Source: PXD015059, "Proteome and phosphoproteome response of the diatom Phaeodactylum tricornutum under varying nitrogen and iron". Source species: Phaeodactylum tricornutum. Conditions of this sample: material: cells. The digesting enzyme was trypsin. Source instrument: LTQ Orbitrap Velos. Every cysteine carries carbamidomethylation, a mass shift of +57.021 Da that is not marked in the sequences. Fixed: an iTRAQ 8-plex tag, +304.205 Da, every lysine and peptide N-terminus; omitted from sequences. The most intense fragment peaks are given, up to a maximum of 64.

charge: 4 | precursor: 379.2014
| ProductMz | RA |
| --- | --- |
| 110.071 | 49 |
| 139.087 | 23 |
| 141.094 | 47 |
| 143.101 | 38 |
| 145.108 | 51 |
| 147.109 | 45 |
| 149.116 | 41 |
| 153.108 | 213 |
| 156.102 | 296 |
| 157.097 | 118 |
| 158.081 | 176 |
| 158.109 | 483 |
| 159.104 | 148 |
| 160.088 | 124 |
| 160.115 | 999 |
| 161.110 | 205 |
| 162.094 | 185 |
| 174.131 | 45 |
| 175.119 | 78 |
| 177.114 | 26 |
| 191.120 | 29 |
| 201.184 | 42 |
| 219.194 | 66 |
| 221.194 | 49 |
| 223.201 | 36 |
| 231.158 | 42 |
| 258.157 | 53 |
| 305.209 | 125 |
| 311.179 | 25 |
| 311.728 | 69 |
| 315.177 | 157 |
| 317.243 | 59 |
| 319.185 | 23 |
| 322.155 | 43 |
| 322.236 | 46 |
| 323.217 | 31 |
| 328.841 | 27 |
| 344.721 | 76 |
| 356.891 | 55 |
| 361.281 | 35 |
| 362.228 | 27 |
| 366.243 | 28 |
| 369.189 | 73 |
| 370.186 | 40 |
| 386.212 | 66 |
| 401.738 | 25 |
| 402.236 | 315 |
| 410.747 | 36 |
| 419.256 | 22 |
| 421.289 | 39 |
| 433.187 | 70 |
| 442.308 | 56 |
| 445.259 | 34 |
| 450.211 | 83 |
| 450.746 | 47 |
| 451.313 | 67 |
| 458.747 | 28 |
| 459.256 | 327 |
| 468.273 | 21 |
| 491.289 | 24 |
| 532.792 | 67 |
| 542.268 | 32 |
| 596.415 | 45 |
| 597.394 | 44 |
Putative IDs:
1) RLNDNFQM(ox)R | 99%
Modified residues: oxidation on M8; Chemical formula: C56[13C]7H104N21[15N]O19S; Precursor mass error: -0.6 ppm; Intensity explained: 23%; Cleavages seen: 7 of 8; From protein: Carbamoyl phosphate synthase arginine-specific large chain (PHATRDRAFT_24195, B7GEG8); Location: 1395-1403; Taxon: Phaeodactylum tricornutum
Explained peaks:
y1	175.119
y2	322.155
y3	450.211
b1²⁺	231.158
b3²⁺	344.721
b4²⁺	402.236
b5²⁺	459.256
b6²⁺	532.792
y2-CH4SO	258.157
y3-CH4SO	386.212
y3-NH3	433.187
b5-NH3²⁺	450.746
tag ion	305.209